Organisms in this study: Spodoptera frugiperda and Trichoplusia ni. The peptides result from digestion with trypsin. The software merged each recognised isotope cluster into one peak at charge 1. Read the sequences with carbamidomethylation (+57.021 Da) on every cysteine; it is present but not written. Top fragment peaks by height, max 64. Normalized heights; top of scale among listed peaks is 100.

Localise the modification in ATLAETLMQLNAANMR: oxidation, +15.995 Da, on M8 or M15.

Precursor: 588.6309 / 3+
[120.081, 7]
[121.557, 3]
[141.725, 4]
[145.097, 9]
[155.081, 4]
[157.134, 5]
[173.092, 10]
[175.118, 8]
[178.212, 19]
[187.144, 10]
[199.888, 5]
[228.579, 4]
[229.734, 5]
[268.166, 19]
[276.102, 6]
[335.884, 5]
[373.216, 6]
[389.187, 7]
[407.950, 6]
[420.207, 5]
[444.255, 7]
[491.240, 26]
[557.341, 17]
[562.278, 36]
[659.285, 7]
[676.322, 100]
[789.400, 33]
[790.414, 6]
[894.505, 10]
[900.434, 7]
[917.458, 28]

M8 is the site: ATLAETLM(ox)QLNAANMR. Modification at M8 explains y5+ at 562.278, y6+ at 676.322 and y7+ at 789.400; modification at M15 does not.

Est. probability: 99%
Peak annotations: y6+ at 676.322; y5+ at 562.278; y7+ at 789.400; y8+ at 917.458; y4+ at 491.240; b3-H2O+ at 268.166; b2+ at 173.092; a2+ at 145.097; y1+ at 175.118; int. LM(ox)Q at 389.187; y8-NH3+ at 900.434; y6-NH3+ at 659.285; int. M(ox)Q at 276.102; y3+ at 420.207; b2-H2O+ at 155.081